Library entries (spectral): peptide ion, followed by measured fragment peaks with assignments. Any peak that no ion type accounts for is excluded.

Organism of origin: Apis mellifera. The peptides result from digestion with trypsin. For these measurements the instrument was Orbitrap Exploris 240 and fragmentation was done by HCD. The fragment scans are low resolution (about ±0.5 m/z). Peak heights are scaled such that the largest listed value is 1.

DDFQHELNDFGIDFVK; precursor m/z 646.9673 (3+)
678.52 1.000 y6
508.43 0.550 y4
772.40 0.459 b6
147.38 0.440 y1
246.41 0.436 y2
203.30 0.412 a2
231.31 0.405 b2
393.42 0.389 y3
885.51 0.275 b7
643.36 0.253 b5
378.32 0.242 b3
825.58 0.224 y7
1114.58 0.184 b9
621.51 0.169 y5
413.33 0.168 y7²⁺
615.42 0.128 a5
229.34 0.120 y2-NH3
376.39 0.111 y3-NH3
Probability: 99%

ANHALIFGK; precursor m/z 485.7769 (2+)
204.20 1.000 y2
147.15 0.917 y1
129.18 0.892 y1-H2O
120.26 0.744 immonium F
110.17 0.729 immonium H
351.24 0.723 y3
323.19 0.625 b3
394.21 0.523 b4
186.18 0.486 b2 or y2-H2O
507.38 0.416 b5
168.10 0.293 b2-H2O
377.18 0.276 b4-NH3
306.20 0.274 b3-NH3
648.45 0.273 y6
393.32 0.264 y7²⁺
490.29 0.257 b5-NH3
305.20 0.248 b3-H2O
464.31 0.246 y4
577.38 0.226 y5
352.29 0.162 y3 iso1
158.13 0.158 a2
620.39 0.118 b6
333.18 0.100 y3-H2O
Probability: 99%

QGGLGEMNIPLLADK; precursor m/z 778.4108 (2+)
656.48 1.000 y6
333.25 0.308 y3
446.33 0.267 y4
396.25 0.235 b5-NH3
243.16 0.227 b3
262.21 0.227 y2
339.20 0.208 b4-NH3
883.58 0.193 y8
525.31 0.185 b6-NH3
186.21 0.182 b2
147.21 0.171 y1
395.30 0.156 b5-H2O
226.18 0.144 b3-NH3
1014.66 0.126 y9
882.50 0.125 b9-H2O
129.15 0.117 y1-H2O
1200.71 0.106 y11
169.18 0.081 b2-NH3
328.25 0.078 a4
225.20 0.076 b3-H2O
338.29 0.071 b4-H2O
524.32 0.070 b6-H2O
447.32 0.069 y4 iso1
884.55 0.067 y8 iso1
397.23 0.062 b5-NH3 iso1
638.39 0.061 y6-H2O
559.42 0.061 y5
1201.73 0.060 y11 iso1
168.15 0.059 b2-H2O
1092.57 0.056 b11-H2O
1015.55 0.051 y9 iso1
356.24 0.045 b4
Probability: 99%

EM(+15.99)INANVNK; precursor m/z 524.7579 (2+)
259.16 1.000 b2-H2O
129.20 0.995 y1-H2O
147.22 0.635 y1
659.42 0.556 y6
261.20 0.539 y2
772.46 0.321 y7
545.34 0.318 y5
277.17 0.312 b2
360.28 0.259 y3
102.07 0.254 a1
474.37 0.239 y4
660.38 0.213 y6 iso1
243.22 0.167 y2-H2O
486.20 0.165 b4-H2O
372.23 0.148 b3-H2O
460.25 0.146 y8²⁺
773.49 0.144 y7 iso1
Probability: 99%